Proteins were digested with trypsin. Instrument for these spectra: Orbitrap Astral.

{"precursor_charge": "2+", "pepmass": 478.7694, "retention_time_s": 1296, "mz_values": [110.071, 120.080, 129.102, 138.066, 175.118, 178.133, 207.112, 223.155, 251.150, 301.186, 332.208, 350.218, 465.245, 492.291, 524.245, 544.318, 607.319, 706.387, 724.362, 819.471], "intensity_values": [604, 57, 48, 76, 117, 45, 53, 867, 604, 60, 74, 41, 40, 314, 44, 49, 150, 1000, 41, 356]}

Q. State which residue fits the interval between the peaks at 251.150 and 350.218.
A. Measured gap 99.068 versus residue mass 99.068: a match to valine (V).

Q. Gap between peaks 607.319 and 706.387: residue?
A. The two peaks differ by 99.068; this matches valine (V), residue mass 99.068.

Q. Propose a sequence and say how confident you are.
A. HIVDGFLR [very high]

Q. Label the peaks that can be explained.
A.
  110.071 Imm-H
  120.080 Imm-F
  175.118 y1
  223.155 a2
  251.150 b2
  332.208 b3-H2O
  350.218 b3
  465.245 b4
  492.291 y4
  607.319 y5
  706.387 y6
  819.471 y7

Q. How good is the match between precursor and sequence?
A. The calculated m/z equals 478.7693; accordingly, the error equals +0.3 ppm.